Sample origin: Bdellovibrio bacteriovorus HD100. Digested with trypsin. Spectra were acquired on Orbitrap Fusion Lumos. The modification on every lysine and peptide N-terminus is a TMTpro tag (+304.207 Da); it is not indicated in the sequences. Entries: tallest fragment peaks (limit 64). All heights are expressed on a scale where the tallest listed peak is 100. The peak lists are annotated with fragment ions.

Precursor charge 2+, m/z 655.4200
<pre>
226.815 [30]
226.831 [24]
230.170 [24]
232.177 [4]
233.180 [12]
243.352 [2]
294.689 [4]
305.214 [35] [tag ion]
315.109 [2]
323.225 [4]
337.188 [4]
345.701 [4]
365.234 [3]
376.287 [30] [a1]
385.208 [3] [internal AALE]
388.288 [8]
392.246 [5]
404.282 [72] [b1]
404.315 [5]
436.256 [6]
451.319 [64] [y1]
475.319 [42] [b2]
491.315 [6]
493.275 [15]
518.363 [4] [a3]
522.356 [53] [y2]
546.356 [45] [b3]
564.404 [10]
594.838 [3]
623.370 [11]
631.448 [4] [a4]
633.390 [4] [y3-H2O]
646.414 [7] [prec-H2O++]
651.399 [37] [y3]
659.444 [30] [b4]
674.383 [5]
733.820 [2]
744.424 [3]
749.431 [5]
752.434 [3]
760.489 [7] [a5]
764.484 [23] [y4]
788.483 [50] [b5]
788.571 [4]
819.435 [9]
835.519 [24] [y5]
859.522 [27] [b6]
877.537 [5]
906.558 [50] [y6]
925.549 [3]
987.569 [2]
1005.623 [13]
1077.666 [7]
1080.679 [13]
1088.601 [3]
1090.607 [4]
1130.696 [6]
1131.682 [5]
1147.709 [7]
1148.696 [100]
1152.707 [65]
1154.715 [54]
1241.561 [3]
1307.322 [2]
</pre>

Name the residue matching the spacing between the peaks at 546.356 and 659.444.
They sit 113.088 apart, and that matches leucine or isoleucine (L/I) (residue mass 113.084).

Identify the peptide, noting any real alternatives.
{"VAALEAK": "99%"}

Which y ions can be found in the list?
y1, y2, y3, y4, y5 and y6.

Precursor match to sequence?
The theoretical m/z is 655.4204, which gives an error of -0.6 ppm.

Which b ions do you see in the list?
b1, b2, b3, b4, b5 and b6.

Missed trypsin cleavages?
There are none.